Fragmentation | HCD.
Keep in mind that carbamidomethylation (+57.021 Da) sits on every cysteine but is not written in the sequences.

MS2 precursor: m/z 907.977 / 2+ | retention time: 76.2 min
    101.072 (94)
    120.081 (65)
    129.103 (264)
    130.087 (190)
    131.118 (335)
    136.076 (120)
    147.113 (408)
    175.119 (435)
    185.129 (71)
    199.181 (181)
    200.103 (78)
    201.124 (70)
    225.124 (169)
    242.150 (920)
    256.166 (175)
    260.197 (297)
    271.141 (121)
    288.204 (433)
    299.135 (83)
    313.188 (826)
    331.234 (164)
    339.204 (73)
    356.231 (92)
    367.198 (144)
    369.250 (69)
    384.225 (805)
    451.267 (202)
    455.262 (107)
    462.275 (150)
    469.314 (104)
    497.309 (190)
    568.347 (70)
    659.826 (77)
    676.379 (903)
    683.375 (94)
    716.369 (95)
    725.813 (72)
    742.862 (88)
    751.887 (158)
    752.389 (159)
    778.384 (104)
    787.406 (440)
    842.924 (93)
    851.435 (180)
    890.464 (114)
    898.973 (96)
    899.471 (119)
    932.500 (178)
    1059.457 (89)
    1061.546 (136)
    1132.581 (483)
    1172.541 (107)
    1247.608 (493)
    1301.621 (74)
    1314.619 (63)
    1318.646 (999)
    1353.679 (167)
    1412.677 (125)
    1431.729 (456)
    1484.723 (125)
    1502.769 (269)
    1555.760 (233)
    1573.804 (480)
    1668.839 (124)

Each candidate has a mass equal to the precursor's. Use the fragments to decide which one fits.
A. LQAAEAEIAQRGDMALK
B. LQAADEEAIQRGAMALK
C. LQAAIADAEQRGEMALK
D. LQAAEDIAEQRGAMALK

C fits best. Totals of matched b and y ions: 20 for A, 20 for B, 29 for C and 20 for D.

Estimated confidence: 99%
Peak labels:
- 1318.646: y12
- 242.150: b2
- 313.188: b3
- 384.225: b4
- 1247.608: y11
- 1132.581: y10
- 1573.804: y15
- 1431.729: y13
- 787.406: y15++
- 147.113: y1
- 260.197: y2
- 1502.769: y14
- 129.103: y1-H2O
- 1555.760: b15
- 497.309: b5
- 130.087: y1-NH3
- 851.435: y16++
- 932.500: y8
- 256.166: AAI internal
- 225.124: b2-NH3
- 1353.679: b13
- 331.234: y3
- 752.389: y14++ isotope
- 751.887: y14++
- 462.275: y4
- 367.198: b4-NH3
- 1061.546: y9
- 1484.723: b14
- 1668.839: b16
- 271.141: QAA internal
- 899.471: precursor-NH3++
- 469.314: a5
- 778.384: b15++
- 898.973: precursor-H2O++
- 716.369: y13++
- 101.072: imm. Q
- 683.375: b7
- 842.924: y16-NH3++
- 356.231: a4
- 742.862: b14++
- 200.103: QA internal
- 659.826: y12++
- 1301.621: y12-NH3
- 185.129: AI internal
- 568.347: b6